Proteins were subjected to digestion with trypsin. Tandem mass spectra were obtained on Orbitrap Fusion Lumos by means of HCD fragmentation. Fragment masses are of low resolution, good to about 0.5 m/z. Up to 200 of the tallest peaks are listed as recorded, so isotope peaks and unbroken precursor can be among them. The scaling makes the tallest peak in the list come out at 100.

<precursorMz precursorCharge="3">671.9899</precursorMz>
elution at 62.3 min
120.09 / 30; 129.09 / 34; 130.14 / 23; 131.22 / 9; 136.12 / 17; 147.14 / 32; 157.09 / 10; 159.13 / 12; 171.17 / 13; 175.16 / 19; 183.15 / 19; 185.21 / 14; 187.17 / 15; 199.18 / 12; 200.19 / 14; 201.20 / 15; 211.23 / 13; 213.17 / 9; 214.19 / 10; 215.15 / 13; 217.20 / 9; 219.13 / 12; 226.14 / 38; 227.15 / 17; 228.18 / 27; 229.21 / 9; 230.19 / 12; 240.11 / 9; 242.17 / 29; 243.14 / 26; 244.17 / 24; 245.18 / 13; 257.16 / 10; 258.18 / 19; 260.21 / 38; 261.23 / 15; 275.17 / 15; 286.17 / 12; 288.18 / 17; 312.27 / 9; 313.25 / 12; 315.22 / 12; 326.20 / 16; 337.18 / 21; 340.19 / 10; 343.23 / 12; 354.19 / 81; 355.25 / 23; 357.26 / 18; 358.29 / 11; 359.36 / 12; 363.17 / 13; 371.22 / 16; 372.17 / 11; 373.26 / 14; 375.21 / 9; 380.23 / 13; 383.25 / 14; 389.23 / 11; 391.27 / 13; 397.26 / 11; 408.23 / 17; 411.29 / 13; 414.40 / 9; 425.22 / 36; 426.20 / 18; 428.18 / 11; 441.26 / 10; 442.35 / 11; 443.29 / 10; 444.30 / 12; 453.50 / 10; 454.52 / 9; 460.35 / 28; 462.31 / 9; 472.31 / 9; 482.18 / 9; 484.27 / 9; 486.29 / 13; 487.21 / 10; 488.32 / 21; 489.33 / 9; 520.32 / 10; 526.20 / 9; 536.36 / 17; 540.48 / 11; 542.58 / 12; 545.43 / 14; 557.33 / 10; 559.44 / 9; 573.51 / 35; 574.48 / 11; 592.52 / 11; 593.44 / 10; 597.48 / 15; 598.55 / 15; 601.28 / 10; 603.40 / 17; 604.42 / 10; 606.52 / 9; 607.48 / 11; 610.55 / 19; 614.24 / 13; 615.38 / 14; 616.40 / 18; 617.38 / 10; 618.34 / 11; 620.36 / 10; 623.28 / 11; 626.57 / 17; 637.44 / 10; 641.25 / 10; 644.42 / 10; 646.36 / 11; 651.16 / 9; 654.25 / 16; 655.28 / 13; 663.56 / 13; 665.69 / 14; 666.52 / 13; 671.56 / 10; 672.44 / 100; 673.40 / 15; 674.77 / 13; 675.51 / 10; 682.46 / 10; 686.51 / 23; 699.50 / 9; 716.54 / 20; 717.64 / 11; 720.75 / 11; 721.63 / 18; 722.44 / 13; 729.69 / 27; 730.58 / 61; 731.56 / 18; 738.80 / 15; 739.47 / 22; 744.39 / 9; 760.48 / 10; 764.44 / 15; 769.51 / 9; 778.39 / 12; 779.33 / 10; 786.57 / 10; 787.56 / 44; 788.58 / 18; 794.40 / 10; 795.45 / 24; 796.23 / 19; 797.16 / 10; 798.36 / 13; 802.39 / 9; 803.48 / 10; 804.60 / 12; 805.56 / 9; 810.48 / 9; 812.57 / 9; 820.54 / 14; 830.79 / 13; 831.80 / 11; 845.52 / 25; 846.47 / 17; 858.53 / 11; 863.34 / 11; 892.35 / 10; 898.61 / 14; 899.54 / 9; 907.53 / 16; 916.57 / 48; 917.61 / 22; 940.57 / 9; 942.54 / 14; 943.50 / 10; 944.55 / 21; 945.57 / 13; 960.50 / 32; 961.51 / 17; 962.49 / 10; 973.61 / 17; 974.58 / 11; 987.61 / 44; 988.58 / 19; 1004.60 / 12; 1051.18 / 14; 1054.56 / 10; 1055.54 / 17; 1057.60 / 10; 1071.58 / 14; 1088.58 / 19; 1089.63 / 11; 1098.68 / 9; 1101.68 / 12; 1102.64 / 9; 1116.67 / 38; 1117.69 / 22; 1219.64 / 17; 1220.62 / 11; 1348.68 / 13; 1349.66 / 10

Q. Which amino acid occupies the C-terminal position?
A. Lysine, written K.

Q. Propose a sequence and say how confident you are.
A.
  [Gln->pyro-Glu]-QNQALQEMQDELDNVKK [firm]

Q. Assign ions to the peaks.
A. {"129.09": "y1-H2O+", "147.14": "y1+", "226.14": "b2+", "275.17": "y2+", "326.20": "a3+", "337.18": "b3-NH3+", "354.19": "b3+", "355.25": "b3+ isotope", "408.23": "b4-NH3+", "425.22": "b4+", "488.32": "y4+", "489.33": "y4+ isotope", "520.32": "b5-H2O+", "603.40": "y5+", "610.55": "y10++", "716.54": "y6+", "717.64": "y6+ isotope", "778.39": "b7-NH3+", "795.45": "b7+ or y13++", "845.52": "y7+", "846.47": "y7+ isotope", "960.50": "y8+", "961.51": "y8+ isotope", "1054.56": "b9+", "1088.58": "y9+", "1089.63": "y9+ isotope", "1219.64": "y10+", "1220.62": "y10+ isotope", "1348.68": "y11+", "1349.66": "y11+ isotope"}

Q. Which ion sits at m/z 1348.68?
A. Ion y11+ is the peak at m/z 1348.68: the last 11 residues (EMQDELDNVKK), charge 1+.